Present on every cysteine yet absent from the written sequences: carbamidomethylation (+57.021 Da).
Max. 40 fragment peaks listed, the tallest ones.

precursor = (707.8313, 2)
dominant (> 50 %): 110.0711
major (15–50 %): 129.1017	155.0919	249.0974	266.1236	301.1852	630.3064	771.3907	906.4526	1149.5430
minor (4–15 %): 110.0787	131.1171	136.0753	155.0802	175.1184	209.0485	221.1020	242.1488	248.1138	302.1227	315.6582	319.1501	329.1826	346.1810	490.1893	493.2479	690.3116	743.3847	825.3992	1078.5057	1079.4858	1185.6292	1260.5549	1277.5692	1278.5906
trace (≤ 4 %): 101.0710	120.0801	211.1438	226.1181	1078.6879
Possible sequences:
* HQAGDYIHFNGR	99%
Modifications: none
Molecular formula: C62H87N21O18
Calculated monoisotopic mass: 1413.6538 Da
Mass error: -4.1 ppm
Bonds covered: 8 of 11
From protein: Plastocyanin-like domain-containing protein (NITMOv2_3660, A0A0K2GHG0)
Measured neutral mass: 1413.648 Da
Order taken from the database: H1-Q2, G4-D5, N10-G11
Peak annotations:
175.1184	y1+
346.1810	y3+
493.2479	y4+
630.3064	y5+
743.3847	y6+
906.4526	y7+
1078.5057	y9+
1149.5430	y10+
266.1236	b2+
1260.5549	y11-NH3+
248.1138	b2-H2O+
249.0974	b2-NH3+
319.1501	b3-H2O+
101.0710	immonium Q
110.0711	immonium H
120.0801	immonium F
136.0753	immonium Y

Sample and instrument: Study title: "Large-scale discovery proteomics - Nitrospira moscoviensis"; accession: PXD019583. The sample was obtained from Nitrospira moscoviensis. The sample: run type: fraction series; strain: M-1; genome: NZ_CP011801.1; material: cells; medium: NOB mineral salts medium with nitrite; setting: membrane bioreactor, steady state; extract: soluble protein fraction, high pH reversed-phase fractionated; fraction: high pH fraction 3. Proteolysis was carried out with trypsin. Analysis was carried out on Q Exactive.